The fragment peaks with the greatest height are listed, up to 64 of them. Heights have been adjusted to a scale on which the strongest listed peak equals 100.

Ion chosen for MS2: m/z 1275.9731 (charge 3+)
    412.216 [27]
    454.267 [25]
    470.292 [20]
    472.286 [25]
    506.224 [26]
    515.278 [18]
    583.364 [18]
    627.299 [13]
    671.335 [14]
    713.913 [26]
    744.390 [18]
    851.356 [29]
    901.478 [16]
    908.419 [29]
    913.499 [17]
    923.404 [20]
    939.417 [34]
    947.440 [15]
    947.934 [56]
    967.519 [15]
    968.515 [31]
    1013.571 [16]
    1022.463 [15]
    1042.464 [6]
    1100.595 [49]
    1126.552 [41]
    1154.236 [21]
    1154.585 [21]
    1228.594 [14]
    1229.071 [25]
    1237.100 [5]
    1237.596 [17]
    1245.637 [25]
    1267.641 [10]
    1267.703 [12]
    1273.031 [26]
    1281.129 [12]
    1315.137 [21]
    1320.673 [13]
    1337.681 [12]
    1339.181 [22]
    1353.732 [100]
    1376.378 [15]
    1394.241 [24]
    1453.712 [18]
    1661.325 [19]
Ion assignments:
m/z 472.286: y4
m/z 744.390: y7 +ASN
m/z 1013.571: y10 +LGV
m/z 1100.595: y11 +S
m/z 1353.732: y14 +PGV
m/z 967.519: y21++
m/z 506.224: b4
m/z 939.417: b8
m/z 1337.681: b12
m/z 454.267: y4-H2O
m/z 851.356: b7-NH3
m/z 1022.463: b9-H2O
m/z 1320.673: b12-NH3
Sequence: IDNYQYAATLLADYNYPIAGGNAPGVSLGVASNPDLK, 90%
Mods: none
Calculated monoisotopic mass: 3824.8897 Da
Mass error: +2.0 ppm
Share of listed intensity explained: 36%
Cleavages seen: 9 of 36
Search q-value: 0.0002
From protein: TonB-linked outer membrane protein, SusC/RagA family (SAMN05444388_11728, A0A1M5VF23)
Location: 616-652
Precursor neutral mass: 3824.897 Da

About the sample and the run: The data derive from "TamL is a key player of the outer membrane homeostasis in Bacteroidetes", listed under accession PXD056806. The sample originates from Flavobacterium johnsoniae. The digesting enzyme was trypsin. The data come from timsTOF Pro.